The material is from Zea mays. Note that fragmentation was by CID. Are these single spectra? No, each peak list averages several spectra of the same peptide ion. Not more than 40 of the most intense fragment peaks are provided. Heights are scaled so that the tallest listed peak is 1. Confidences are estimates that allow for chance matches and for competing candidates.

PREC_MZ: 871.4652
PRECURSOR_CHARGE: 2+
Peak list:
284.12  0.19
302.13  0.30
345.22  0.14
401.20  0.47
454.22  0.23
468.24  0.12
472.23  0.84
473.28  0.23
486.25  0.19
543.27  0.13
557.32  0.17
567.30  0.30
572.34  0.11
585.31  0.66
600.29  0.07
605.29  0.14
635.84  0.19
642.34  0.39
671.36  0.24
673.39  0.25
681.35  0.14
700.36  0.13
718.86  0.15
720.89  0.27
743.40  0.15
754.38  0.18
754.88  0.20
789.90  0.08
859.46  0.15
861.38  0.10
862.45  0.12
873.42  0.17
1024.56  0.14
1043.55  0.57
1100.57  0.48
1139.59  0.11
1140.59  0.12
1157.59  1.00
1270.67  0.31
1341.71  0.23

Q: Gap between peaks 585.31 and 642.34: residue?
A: With a residue mass of 57.02, glycine (G) matches the gap of 57.03.

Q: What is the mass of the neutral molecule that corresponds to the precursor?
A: Take the m/z, subtract 1.00728, multiply what remains by 2, and you get 1740.916 Da.

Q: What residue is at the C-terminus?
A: The residue is arginine (R).

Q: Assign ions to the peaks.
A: 284.12 = b3-H2O, 302.13 = b3, 345.22 = y3, 401.20 = b4, 454.22 = b5-H2O, 472.23 = b5, 473.28 = y4, 557.32 = a6, 567.30 = b6-H2O, 572.34 = y5, 585.31 = b6, 635.84 = y12 2+, 642.34 = b7, 671.36 = y13 2+, 673.39 = y6, 681.35 = b8-H2O, 720.89 = y14 2+, 859.46 = y7, 862.45 = precursor-H2O 2+, 1043.55 = y9, 1100.57 = y10, 1139.59 = y11-H2O, 1140.59 = y11-H2O M+1, 1157.59 = y11, 1270.67 = y12, 1341.71 = y13

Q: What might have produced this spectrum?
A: DSVVALGGPSWTVQLGR - 0.99

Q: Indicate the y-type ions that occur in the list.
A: y3, y4, y5, y6, y7, y9, y10, y11, y12, y13 and y14.